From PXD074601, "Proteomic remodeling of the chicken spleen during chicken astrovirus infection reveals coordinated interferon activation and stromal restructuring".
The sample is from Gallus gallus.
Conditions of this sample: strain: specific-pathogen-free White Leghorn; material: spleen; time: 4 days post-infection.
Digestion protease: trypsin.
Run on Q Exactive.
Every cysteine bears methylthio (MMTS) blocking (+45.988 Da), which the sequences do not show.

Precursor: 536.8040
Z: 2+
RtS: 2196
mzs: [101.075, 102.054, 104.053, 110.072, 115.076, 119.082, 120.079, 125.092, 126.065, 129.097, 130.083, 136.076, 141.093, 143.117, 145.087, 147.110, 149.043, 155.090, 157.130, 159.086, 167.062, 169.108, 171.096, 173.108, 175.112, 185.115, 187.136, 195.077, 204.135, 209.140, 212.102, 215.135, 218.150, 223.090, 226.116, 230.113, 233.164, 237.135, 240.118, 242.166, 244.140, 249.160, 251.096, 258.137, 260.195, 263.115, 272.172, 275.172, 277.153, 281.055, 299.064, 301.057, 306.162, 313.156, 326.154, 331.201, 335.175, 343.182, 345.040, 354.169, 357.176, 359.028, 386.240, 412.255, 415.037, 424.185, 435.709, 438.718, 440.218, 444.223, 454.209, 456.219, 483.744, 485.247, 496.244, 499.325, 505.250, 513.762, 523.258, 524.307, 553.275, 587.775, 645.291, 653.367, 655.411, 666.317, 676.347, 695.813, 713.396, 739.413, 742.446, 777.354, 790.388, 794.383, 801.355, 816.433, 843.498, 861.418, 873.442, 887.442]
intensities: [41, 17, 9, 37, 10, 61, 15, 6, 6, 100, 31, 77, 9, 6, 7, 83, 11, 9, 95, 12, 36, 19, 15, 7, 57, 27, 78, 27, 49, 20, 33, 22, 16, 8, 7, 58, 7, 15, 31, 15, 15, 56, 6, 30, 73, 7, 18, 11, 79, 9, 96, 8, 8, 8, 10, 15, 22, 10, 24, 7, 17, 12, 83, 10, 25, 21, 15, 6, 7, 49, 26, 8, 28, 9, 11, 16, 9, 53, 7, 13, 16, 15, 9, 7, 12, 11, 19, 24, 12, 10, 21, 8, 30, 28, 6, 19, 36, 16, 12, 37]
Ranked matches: {"TQTSGVLPAAK": "fairly confident, 90%"}
Theoretical neutral mass: 1071.5924 Da
Error: +1.0 ppm
Intensity explained: 15%
Bond coverage: 7 of 10
Observed mass: 1071.593 Da
What each peak is: 147.110 y1 | 218.150 y2 | 386.240 y4 | 499.325 y5 | 655.411 y7 | 742.446 y8 | 843.498 y9 | 230.113 b2 | 212.102 b2-H2O | 313.156 b3-H2O